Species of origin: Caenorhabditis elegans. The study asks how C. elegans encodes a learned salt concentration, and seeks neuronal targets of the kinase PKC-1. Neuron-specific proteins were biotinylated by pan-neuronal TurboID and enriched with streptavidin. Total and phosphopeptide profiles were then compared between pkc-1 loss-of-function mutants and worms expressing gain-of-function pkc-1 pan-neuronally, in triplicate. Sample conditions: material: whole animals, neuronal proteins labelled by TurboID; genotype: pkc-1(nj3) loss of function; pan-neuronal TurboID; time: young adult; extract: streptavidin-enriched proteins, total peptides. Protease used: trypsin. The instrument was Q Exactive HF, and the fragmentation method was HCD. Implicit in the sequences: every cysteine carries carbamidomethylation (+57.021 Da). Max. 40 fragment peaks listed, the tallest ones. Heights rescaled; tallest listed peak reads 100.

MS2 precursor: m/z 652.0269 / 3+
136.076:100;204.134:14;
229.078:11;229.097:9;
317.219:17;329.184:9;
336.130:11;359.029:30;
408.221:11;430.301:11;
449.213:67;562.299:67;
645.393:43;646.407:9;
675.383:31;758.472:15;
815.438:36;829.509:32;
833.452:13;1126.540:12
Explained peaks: y2 204.13 | y3 317.22 | y4 430.30 | y6 645.39 | y7 758.47 | y8 829.51 | b3 336.13 | b4 449.21 | b5 562.30 | b6 675.38 | b8 833.45 | b8-H2O 815.44 | b8-H2O++ 408.22 | internal-LNT 329.18 | imm. Y 136.08
Matches:
- (pyro)-QSHLILTGYEALNTLLGK	0.99
Mods: cyclisation to pyroglutamate on the N-terminus; Error: +0.9 ppm; Share of listed intensity explained: 87%; Backbone bonds with an ion: 11 of 17; Organism: Caenorhabditis elegans; Neutral mass: 1953.059 Da; Residues whose order the peaks leave open: Q1-H3, T7-G8, Y9-E10, N13-T14, G17-K18